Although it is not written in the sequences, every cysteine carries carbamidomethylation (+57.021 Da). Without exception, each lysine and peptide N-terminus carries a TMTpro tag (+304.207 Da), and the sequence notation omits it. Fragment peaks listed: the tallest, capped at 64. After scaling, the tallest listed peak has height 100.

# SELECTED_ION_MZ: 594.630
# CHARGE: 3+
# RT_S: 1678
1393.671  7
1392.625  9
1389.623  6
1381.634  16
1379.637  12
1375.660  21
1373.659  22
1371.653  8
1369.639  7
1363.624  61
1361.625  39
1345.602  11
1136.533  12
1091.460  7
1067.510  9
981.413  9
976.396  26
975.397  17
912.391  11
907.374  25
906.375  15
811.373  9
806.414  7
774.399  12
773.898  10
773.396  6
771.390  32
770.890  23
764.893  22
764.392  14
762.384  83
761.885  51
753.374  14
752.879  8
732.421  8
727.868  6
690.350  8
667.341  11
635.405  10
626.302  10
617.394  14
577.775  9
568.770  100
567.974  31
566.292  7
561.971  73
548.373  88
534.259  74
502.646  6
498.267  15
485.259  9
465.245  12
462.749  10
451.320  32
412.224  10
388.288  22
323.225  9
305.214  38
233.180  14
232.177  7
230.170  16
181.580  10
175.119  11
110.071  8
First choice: CTTREDS[Phospho]PK
Posterior probability: 99%
Modified residues: phosphorylation on S7 | Formula: C58[13C]14H123N16[15N]4O27PS | Matched intensity: 38% | Organism: Homo sapiens | Precursor neutral mass: 1780.868 Da | Stretches of unproven order: E5-D6
Peaks accounted for:
305.214,whole tag
412.224,b4^2+
451.320,y1
465.245,b1
534.259,b6^2+
548.373,y2
561.971,prec-H3PO4^3+
566.292,b2
568.770,b7-H3PO4^2+
617.394,y3-H3PO4
667.341,b3
732.421,y4-H3PO4
806.414,b4-NH3
1067.510,b6
1136.533,b7-H3PO4

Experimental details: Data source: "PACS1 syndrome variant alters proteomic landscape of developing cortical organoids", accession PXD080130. Sample: Homo sapiens. Sample details: material: cortical organoids. Proteins were proteolysed with trypsin. Instrument: Orbitrap Fusion Lumos, HCD.